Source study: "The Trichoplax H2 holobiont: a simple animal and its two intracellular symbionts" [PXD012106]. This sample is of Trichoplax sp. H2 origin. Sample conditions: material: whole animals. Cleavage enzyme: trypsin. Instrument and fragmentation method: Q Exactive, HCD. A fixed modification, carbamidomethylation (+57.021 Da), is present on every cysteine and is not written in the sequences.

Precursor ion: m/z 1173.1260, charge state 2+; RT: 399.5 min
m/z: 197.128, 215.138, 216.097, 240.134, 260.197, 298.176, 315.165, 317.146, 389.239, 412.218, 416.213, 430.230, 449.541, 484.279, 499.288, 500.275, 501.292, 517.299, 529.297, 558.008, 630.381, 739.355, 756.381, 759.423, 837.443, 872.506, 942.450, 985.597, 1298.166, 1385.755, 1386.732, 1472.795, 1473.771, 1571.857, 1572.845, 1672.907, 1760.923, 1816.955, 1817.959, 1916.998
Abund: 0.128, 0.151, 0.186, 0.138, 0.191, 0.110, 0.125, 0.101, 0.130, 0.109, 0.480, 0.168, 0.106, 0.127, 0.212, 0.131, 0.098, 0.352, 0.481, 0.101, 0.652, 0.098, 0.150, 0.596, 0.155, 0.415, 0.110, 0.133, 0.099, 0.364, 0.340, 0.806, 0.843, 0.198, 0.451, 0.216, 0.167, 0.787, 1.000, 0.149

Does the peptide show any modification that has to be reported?
No, there is none to report.

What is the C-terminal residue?
L/I, leucine or isoleucine.

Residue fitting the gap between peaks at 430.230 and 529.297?
A gap of 99.067 fits valine (V), residue mass 99.068.

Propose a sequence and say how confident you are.
ITTNVGSTVSGDDLLLEIQEKL [firm]

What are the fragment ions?
197.128 b2-H2O, 215.138 b2, 216.097 int. TN, 260.197 y2, 298.176 b3-H2O, 315.165 int. TNV, 317.146 int. TTN, 389.239 y3, 412.218 b4-H2O, 416.213 int. TTNV, 430.230 b4, 484.279 int. LEIQ, 499.288 y4-H2O, 500.275 y4-NH3, 517.299 y4, 529.297 b5, 630.381 y5, 756.381 b8-H2O, 759.423 y6, 872.506 y7, 985.597 y8, 1385.755 y12, 1472.795 y13, 1571.857 y14, 1672.907 y15, 1816.955 y17, 1817.959 y17 M+1

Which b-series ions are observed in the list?
b2, b4 and b5.

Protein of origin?
Pyruvate carboxylase (TRIADDRAFT_30016, B3S6F2, Trichoplax adhaerens), residues 1167 to 1188.